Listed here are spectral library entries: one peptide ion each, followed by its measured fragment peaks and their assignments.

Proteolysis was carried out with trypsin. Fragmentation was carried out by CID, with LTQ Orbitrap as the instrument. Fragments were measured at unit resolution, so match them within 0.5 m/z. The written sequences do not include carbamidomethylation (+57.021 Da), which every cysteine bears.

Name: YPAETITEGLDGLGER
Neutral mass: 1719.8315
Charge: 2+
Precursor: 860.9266
         n        m/z  abundance Annotation
-------------------------------------------
         1     298.27         12
         2     332.30          5       b(3)
         3     361.35          7       y(3)
         4     381.14          6
         5     461.12         10       b(4)
         6     474.40          6       y(4)
         7     494.38          5
         8     512.24          7
         9     528.34          4
        10     531.36         57       y(5)
        11     532.44         10   y(5) 13C
        12     544.25          4   b(5)-H2O
        13     562.58          5
        14     613.42          4
        15     629.35          4   y(6)-NH3
        16     646.56         19       y(6)
        17     647.52         10   y(6) 13C
        18     657.37          9   b(6)-H2O
        19     658.24          3 b(6)-H2O 13C
        20     675.49         11       b(6)
        21     712.33          5
        22     714.45          6
        23     722.42          5
        24     747.59          4
        25     757.95          4
        26     759.03          4
        27     759.73          6
        28     770.46          9 y(15)-H2O 2+
        29     779.73         11   y(15) 2+
        30     798.38          4
        31     816.49         83       y(8)
        32     817.45         31   y(8) 13C
        33     830.06          4
        34     834.30          5
        35     840.26         10
        36     843.29         31
        37     870.65          4
        38     887.43          9   b(8)-H2O
        39     905.72          9
        40     927.51         14   y(9)-H2O
        41     928.48          4
        42     945.61         28       y(9)
        43     946.70          7   y(9) 13C
        44     955.51          5
        45     962.05          4
        46    1028.49          6  y(10)-H2O
        47    1046.61        100      y(10)
        48    1047.62         31  y(10) 13C
        49    1076.19          5
        50    1159.70         23      y(11)
        51    1160.61         14  y(11) 13C
        52    1172.42          4
        53    1173.59          4
        54    1190.56         26      b(11)
        55    1191.68         11  b(11) 13C
        56    1242.73          4  y(12)-H2O
        57    1260.71         28      y(12)
        58    1261.78         15  y(12) 13C
        59    1342.65          4  b(13)-H2O
        60    1389.74         11      y(13)
        61    1390.77          6  y(13) 13C
        62    1442.80          5  y(14)-H2O
        63    1460.79          9      y(14)
        64    1461.64          9  y(14) 13C
Match probability: 0.99

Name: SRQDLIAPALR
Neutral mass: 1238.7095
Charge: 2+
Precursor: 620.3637
         n        m/z  abundance Annotation
-------------------------------------------
         1     240.15          2
         2     244.14          8
         3     334.26          4
         4     355.34          4   b(3)-NH3
         5     365.88          5
         6     372.18          3
         7     415.49         10
         8     422.38          3
         9     427.38          7
        10     439.37          6   y(4)-NH3
        11     441.31          3
        12     456.35         17       y(4)
        13     470.27          7   b(4)-NH3
        14     472.40          3
        15     477.83          4
        16     480.32          3
        17     487.37         81       b(4)
        18     491.54          2
        19     492.50          3
        20     507.88          4
        21     510.39          5   y(5)-NH3
        22     527.48         24       y(5)
        23     534.34          4
        24     537.81          5
        25     540.52          5
        26     568.55          5
        27     578.12          5
        28     582.07          2
        29     583.49          7   b(5)-NH3
        30     588.70          4
        31     592.38          4
        32     595.68          5
        33     596.56          3
        34     598.40          3
        35     599.12          5
        36     600.43          9       b(5)
        37     601.85          5
        38     605.59          5
        39     606.77          5
        40     608.16         10
        41     611.28         21 parent-H2O 2+
        42     612.05         10
        43     640.57         24       y(6)
        44     665.45          4
        45     685.70          6
        46     695.70          2
        47     712.89          3
        48     713.52          9       b(6)
        49     728.67          5
        50     732.26          3
        51     736.64          4   y(7)-NH3
        52     753.59        100       y(7)
        53     754.73         11   y(7) 13C
        54     756.63          7
        55     784.67         30       b(7)
        56     868.63          9       y(8)
        57     897.72          4
        58     952.49         13       b(9)
        59     978.76          3   y(9)-H2O
        60     979.50          6
        61     996.76         20       y(9)
        62    1037.76         15      a(10)
        63    1065.46         14
        64    1083.63          6
Match probability: 0.99

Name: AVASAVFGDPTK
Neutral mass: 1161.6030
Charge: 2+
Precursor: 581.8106
         n        m/z  abundance Annotation
-------------------------------------------
         1     311.03          8
         2     345.24         17       y(3)
         3     382.16          9 b(5)-H2O or y(7) 2+
         4     400.28          7       b(5)
         5     424.37         10
         6     428.44          6
         7     460.33         20       y(4)
         8     473.20          6
         9     481.35         27   b(6)-H2O
        10     481.99         12
        11     487.68          6
        12     496.87          6   y(10) 2+
        13     499.57         17
        14     517.34         43       y(5)
        15     518.48          5   y(5) 13C
        16     527.51          5
        17     530.27          5
        18     531.36          5
        19     533.20         30
        20     537.41         10
        21     538.98        100
        22     542.37          4
        23     551.47          4
        24     555.23         19
        25     559.90         13
        26     569.57          8
        27     570.32          7
        28     572.79         32 parent-H2O 2+
        29     573.51          6
        30     593.87          6
        31     627.97          4
        32     628.57          8   b(7)-H2O
        33     643.90         16
        34     645.34          5
        35     646.34         30 b(7) or y(6)-H2O
        36     664.53         53       y(6)
        37     684.44          7
        38     685.61          5
        39     696.71          6
        40     699.21          8
        41     703.43         17       b(8)
        42     708.24         28
        43     709.19          8
        44     726.55          4
        45     734.29         13
        46     735.58          7
        47     739.72         29
        48     743.60         24
        49     744.54          6
        50     763.49         38       y(7)
        51     772.21         32
        52     773.29          5
        53     777.57          6
        54     798.67         17
        55     799.89          9
        56     807.64         46
        57     808.46         27
        58     818.41         15       b(9)
        59     833.46         16
        60     834.58         15
        61     921.57         18       y(9)
        62     945.55          9
        63     992.67         25      y(10)
        64    1016.54         19      b(11)
Match probability: 0.99

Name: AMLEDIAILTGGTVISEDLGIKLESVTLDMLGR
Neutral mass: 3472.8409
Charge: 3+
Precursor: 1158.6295
         n        m/z  abundance Annotation
-------------------------------------------
         1     629.57          5
         2     681.79          9   y(12) 2+
         3     682.55          4
         4     685.33          6
         5     696.44          4
         6     728.39          4
         7     745.55          4
         8     766.86          9   y(14) 2+
         9     767.55          4
        10     805.73          9
        11     841.65          4
        12     843.60          4
        13     857.44          9       b(8)
        14     859.18          5
        15     880.72          4   y(16) 2+
        16     958.62          7
        17     970.67          7       b(9)
        18     971.67          4   b(9) 13C
        19     972.35          4
        20     989.01         10   y(18) 2+
        21     991.68          8
        22     999.02          6
        23    1045.25         29   y(19) 2+
        24    1046.20         12
        25    1053.83          6
        26    1054.81         11
        27    1071.61         15      b(10)
        28    1072.61         15
        29    1094.96         24   y(20) 2+
        30    1095.68         12
        31    1128.80          6
        32    1138.87          4
        33    1140.78          7
        34    1174.49          8
        35    1193.57         22 y(23)-H2O 2+ or y(23)-NH3 2+
        36    1194.30          5
        37    1202.24         63   y(23) 2+
        38    1203.05        100
        39    1233.88         12 y(11) or b(24)-NH3 2+
        40    1236.04          5
        41    1242.71         16
        42    1243.81         15
        43    1244.67          6
        44    1253.17         49
        45    1253.92         28
        46    1286.43          7
        47    1300.49         10 y(25)-H2O 2+
        48    1301.24          6
        49    1309.07         14   y(25) 2+
        50    1310.13         45
        51    1327.49          4
        52    1357.62         23
        53    1366.13         11   y(26) 2+
        54    1366.73         16
        55    1386.75          7
        56    1392.68          5
        57    1402.13         22
        58    1433.76          7
        59    1442.68          9   b(28) 2+
        60    1458.97          7
        61    1499.71          4   b(29) 2+
        62    1621.83          9   b(31) 2+
        63    1622.78         21
        64    1950.71          5
Match probability: 0.99

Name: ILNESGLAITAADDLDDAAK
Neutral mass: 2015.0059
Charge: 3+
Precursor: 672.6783
         n        m/z  abundance Annotation
-------------------------------------------
         1     412.19         10
         2     412.97          9
         3     497.91         11 b(10)-H2O 2+
         4     506.87         11   b(10) 2+
         5     519.35         12       y(5)
         6     524.47          7
         7     533.31         48 b(11)-H2O 2+
         8     542.28         10   b(11) 2+
         9     553.48          6   y(11) 2+
        10     558.67         16
        11     568.80          6
        12     577.90         27   b(12) 2+
        13     586.88         10
        14     613.47          9
        15     618.53         12
        16     626.20          7
        17     627.11          7
        18     635.61         10   b(13) 2+
        19     639.86          7
        20     645.44         19   y(13) 2+
        21     646.47          6
        22     660.79         16
        23     661.72         10
        24     692.59          7
        25     727.46         12       b(7)
        26     730.48          9   y(15) 2+
        27     743.39          7
        28     747.41         23       y(7)
        29     749.47          8   b(15) 2+
        30     763.07         12
        31     769.33          7
        32     777.60          9
        33     781.49          6   b(8)-NH3
        34     795.28          9
        35     798.44         12       b(8)
        36     799.75          9
        37     801.39          7
        38     807.24          7
        39     814.20          6
        40     828.20          6
        41     829.34          9
        42     830.17          8
        43     844.48          7   y(8)-H2O
        44     861.84         11
        45     862.63         50       y(8)
        46     871.83          7
        47     878.30          8
        48     881.96          8
        49     886.39         17
        50     894.52         20   b(9)-NH3
        51     895.57          8
        52     899.91         37   b(18) 2+
        53     900.57          6
        54     911.44         17       b(9)
        55     913.18          6
        56     915.65         10
        57     926.68          7
        58     931.53          7
        59     932.72          7
        60     933.50         44       y(9)
        61     935.51        100   b(19) 2+
        62     963.66          6
        63    1004.63          9      y(10)
        64    1105.48          8      y(11)
Match probability: 0.99

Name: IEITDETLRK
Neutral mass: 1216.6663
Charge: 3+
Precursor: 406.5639
         n        m/z  abundance Annotation
-------------------------------------------
         1     197.20          1
         2     215.23          8       a(2)
         3     243.13         11       b(2)
         4     244.07          1
         5     259.25          3    y(4) 2+
         6     260.12          1
         7     314.75          4 y(5)-H2O 2+
         8     323.65          3    y(5) 2+
         9     381.34          3    y(6) 2+
        10     391.76          1
        11     397.20          2
        12     431.80          6    y(7) 2+
        13     432.43          2
        14     456.46          1
        15     460.71         16
        16     465.44          3
        17     470.18          1
        18     471.07          1
        19     479.53          5 y(8)-H2O 2+
        20     488.50        100    y(8) 2+
        21     489.68          1
        22     493.00          1
        23     503.24          1
        24     517.65          1
        25     543.83          7 y(9)-H2O 2+
        26     544.50          2
        27     552.97         34    y(9) 2+
        28     646.49          2
Match probability: 0.99